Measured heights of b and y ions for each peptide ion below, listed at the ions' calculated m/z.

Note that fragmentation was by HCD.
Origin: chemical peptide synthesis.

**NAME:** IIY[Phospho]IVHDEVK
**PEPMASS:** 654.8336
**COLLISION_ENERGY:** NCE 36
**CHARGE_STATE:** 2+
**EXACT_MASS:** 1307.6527
[147.113, 100] "y_1", [227.175, 29] "b_2", [246.181, 19] "y_2", [470.205, 61] "b_3", [490.251, 23] "y_4", [583.289, 8] "b_4", [598.292, 31] "y_9++", [627.310, 52] "y_5"
[726.378, 32] "y_6", [839.462, 11] "y_7", [934.443, 7] "b_7", [1082.492, 56] "y_8"

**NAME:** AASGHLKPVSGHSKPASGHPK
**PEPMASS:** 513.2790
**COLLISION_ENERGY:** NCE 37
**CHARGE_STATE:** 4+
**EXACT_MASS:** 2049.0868
[143.081, 17] "b_2", [147.113, 9] "y_1", [230.114, 2] "b_3", [244.166, 58] "y_2", [347.188, 20] "y_7++", [381.224, 3] "y_3", [411.235, 1] "y_8++", [424.194, 10] "b_5"
[438.246, 8] "y_4", [505.279, 1] "y_15+++", [509.279, 5] "b_16+++", [525.278, 11] "y_5", [537.278, 11] "b_6", [538.290, 3] "b_17+++", [551.791, 2] "y_11++", [588.660, 2] "y_17+++"
[595.307, 12] "y_12++", [596.315, 17] "y_6", [607.667, 1] "y_18+++", [615.323, 2] "b_13++", [635.334, 2] "b_20+++", [636.678, 7] "y_19+++", [644.841, 4] "y_13++", [660.357, 5] "y_20+++"
[679.370, 2] "b_14++", [693.368, 100] "y_7", [757.415, 8] "y_15++", [813.957, 4] "y_16++", [821.463, 11] "y_8", [908.495, 10] "y_9", [1102.575, 1] "y_11", [1189.607, 2] "y_12"
[1385.728, 1] "y_14"

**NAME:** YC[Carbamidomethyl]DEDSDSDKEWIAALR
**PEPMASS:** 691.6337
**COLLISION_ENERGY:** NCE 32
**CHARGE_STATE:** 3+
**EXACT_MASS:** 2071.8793
[175.119, 31] "y_1", [272.184, 4] "y_5++", [288.203, 14] "y_2", [324.101, 44] "b_2", [359.240, 33] "y_3", [430.277, 95] "y_4", [439.128, 16] "b_3", [493.793, 12] "y_8++"
[543.361, 67] "y_5", [551.306, 4] "y_9++", [568.171, 4] "b_4", [594.822, 20] "y_10++", [652.336, 10] "y_11++", [683.198, 4] "b_5", [695.852, 44] "y_12++", [729.441, 82] "y_6"
[753.365, 42] "y_13++", [817.886, 34] "y_14++", [858.483, 59] "y_7", [875.400, 100] "y_15++", [885.257, 2] "b_7", [955.415, 50] "y_16++", [986.578, 23] "y_8", [1087.316, 2] "b_9"
[1101.605, 11] "y_9", [1188.637, 17] "y_10", [1303.664, 8] "y_11", [1344.453, 3] "b_11", [1390.696, 7] "y_12", [1505.723, 5] "y_13", [1634.766, 1] "y_14"

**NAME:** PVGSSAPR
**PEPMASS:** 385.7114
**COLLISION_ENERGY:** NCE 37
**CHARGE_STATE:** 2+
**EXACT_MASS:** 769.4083
[175.119, 20] "y_1", [197.128, 11] "b_2", [254.150, 1] "b_3", [272.172, 14] "y_2", [343.209, 5] "y_3", [430.241, 8] "y_4", [517.273, 7] "y_5", [574.294, 100] "y_6"
[673.363, 52] "y_7"

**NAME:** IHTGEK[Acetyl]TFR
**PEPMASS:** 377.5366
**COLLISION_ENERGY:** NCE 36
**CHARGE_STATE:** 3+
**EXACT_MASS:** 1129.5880
[175.119, 70] "y_1", [212.121, 1] "y_3++", [251.150, 95] "b_2", [322.187, 65] "y_2", [352.198, 17] "b_3", [409.219, 4] "b_4", [423.235, 100] "y_3", [538.262, 7] "b_5"
[593.341, 11] "y_4"

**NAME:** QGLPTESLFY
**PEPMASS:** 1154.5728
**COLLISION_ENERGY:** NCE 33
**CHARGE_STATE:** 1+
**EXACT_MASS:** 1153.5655
[182.081, 3] "y_1", [186.087, 35] "b_2", [299.171, 100] "b_3", [329.150, 34] "y_2", [396.224, 7] "b_4", [442.234, 2] "y_3", [497.272, 6] "b_5", [529.266, 2] "y_4"
[626.314, 13] "b_6", [658.308, 1] "y_5", [713.346, 18] "b_7", [759.356, 1] "y_6", [826.430, 10] "b_8", [856.409, 45] "y_7", [969.493, 5] "y_8", [973.499, 8] "b_9"

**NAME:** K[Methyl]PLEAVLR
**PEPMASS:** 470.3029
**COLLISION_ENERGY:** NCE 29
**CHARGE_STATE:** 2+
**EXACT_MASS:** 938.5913
[175.119, 13] "y_1", [240.171, 4] "b_2", [399.248, 11] "y_7++", [458.309, 9] "y_4", [482.297, 3] "b_4", [553.334, 2] "b_5", [587.351, 10] "y_5", [652.403, 9] "b_6"
[700.435, 19] "y_6", [765.487, 9] "b_7", [797.488, 100] "y_7"

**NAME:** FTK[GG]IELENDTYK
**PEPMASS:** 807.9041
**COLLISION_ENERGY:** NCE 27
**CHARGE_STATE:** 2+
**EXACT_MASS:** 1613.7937
[147.113, 7] "y_1", [249.123, 6] "b_2", [310.176, 8] "y_2", [411.224, 11] "y_3", [491.261, 36] "b_3", [526.251, 4] "y_4", [604.345, 24] "b_4", [640.294, 17] "y_5"
[683.846, 64] "y_10++", [733.388, 11] "b_5", [734.370, 34] "y_11++", [769.336, 26] "y_6", [846.472, 7] "b_6", [882.420, 41] "y_7", [975.515, 4] "b_7", [1011.463, 100] "y_8"
[1124.547, 93] "y_9", [1204.584, 3] "b_9", [1305.632, 2] "b_10", [1366.685, 17] "y_10", [1467.733, 3] "y_11", [1468.695, 2] "b_11"

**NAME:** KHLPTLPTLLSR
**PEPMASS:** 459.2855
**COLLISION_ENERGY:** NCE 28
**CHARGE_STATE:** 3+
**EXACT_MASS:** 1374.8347
[175.119, 4] "y_1", [244.663, 1] "y_4++", [262.151, 7] "y_2", [266.161, 5] "b_2", [289.176, 5] "b_5++", [295.187, 2] "y_5++", [343.713, 100] "y_6++", [345.719, 12] "b_6++"
[375.235, 22] "y_3", [379.245, 14] "b_3", [394.245, 2] "b_7++", [400.255, 2] "y_7++", [444.769, 2] "b_8++", [476.298, 2] "b_4", [488.319, 31] "y_4", [499.306, 3] "y_9++"
[501.311, 1] "b_9++", [577.346, 22] "b_5", [589.367, 41] "y_5", [686.420, 91] "y_6", [690.430, 37] "b_6", [799.504, 3] "y_7", [888.530, 2] "b_8", [1001.614, 1] "b_9"

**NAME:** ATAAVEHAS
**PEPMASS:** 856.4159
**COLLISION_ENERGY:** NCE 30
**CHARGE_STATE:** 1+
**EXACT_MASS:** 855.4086
[244.129, 8] "b_3", [314.146, 100] "y_3", [315.166, 50] "b_4", [414.235, 18] "b_5", [443.188, 43] "y_4", [542.257, 12] "y_5", [543.277, 36] "b_6", [613.294, 15] "y_6"
[680.336, 77] "b_7", [684.331, 11] "y_7", [751.373, 55] "b_8"

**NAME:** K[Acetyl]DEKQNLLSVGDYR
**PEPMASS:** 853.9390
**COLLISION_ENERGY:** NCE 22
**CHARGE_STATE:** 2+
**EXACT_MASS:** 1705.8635
[175.119, 4] "y_1", [286.140, 4] "b_2", [338.182, 100] "y_2", [415.182, 12] "b_3", [510.231, 22] "y_4", [543.277, 9] "b_4", [609.299, 11] "y_5", [646.852, 4] "y_11++"
[671.336, 6] "b_5", [696.331, 35] "y_6", [711.373, 82] "y_12++", [785.379, 5] "b_6", [809.415, 19] "y_7", [898.463, 13] "b_7", [922.499, 5] "y_8", [1011.547, 22] "b_8"
[1036.542, 16] "y_9", [1098.579, 4] "b_9", [1164.601, 21] "y_10", [1197.647, 21] "b_10", [1369.696, 69] "b_12"

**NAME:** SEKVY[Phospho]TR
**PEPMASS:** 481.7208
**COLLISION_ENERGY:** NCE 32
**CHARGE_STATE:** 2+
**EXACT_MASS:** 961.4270
[175.119, 9] "y_1", [217.082, 13] "b_2", [276.167, 6] "y_2", [345.177, 3] "b_3", [373.683, 72] "y_5++", [438.205, 5] "y_6++", [444.245, 10] "b_4", [519.196, 56] "y_3"
[618.265, 100] "y_4", [746.360, 50] "y_5"